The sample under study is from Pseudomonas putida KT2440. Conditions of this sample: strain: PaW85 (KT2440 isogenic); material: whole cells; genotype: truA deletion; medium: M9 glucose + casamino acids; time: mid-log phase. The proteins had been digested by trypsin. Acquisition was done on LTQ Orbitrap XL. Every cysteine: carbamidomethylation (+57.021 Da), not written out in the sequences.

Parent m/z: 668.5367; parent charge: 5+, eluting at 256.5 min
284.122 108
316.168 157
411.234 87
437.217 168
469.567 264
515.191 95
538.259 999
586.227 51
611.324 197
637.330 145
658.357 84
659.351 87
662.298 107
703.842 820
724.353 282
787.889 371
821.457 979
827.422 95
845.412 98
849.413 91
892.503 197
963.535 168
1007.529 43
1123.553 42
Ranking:
  MLALAGTPLGMNFAFLDPAPDACAAPLGEHLR at M+1 (low)
  MLALAGTPLGMDFAFLDPAPDACAAPLGEHLR (low)
Different peptides fit this precursor.
Precursor neutral mass: 3337.647 Da (M+1 peak)
Peak annotations for the leading candidate: 284.122 DPA internal, 316.168 b3, 411.234 y7++, 437.217 y12+++, 469.567 y13+++, 515.191 PDACA internal, 586.227 PDACAA internal, 611.324 y5, 658.357 b7, 703.842 y13++, 787.889 y15++, 821.457 y7, 845.412 y16++, 892.503 y8, 963.535 y9, 1123.553 y10